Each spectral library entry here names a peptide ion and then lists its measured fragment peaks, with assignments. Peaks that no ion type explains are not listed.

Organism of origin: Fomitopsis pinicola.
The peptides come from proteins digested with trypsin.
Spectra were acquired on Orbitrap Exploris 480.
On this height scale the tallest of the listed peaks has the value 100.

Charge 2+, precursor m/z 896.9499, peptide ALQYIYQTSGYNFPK
136.076 46 Y immonium
157.134 37 a2
185.129 21 b2
244.166 52 y2
277.153 19 int(YI)
313.187 100 b3
476.256 33 b4
812.404 34 y7
913.441 35 y8
1204.556 68 y10
1317.650 31 y11
1480.734 28 y12
Reliability: 0.99

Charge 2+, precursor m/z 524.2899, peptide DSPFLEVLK
120.080 27 F immonium
129.102 34 y1-H2O
130.086 34 y1-NH3
147.113 60 y1
175.071 100 a2
203.066 25 b2
217.133 61 int(PF-CO)
243.132 24 int(LE)
245.129 39 int(PF)
260.196 37 y2
342.202 22 int(LEV)
358.211 16 int(PFL)
359.266 23 y3
423.260 76 y7 2+
487.257 40 int(PFLE)
586.320 30 int(PFLEV)
601.393 71 y5
748.462 82 y6
845.505 38 y7
Reliability: 0.99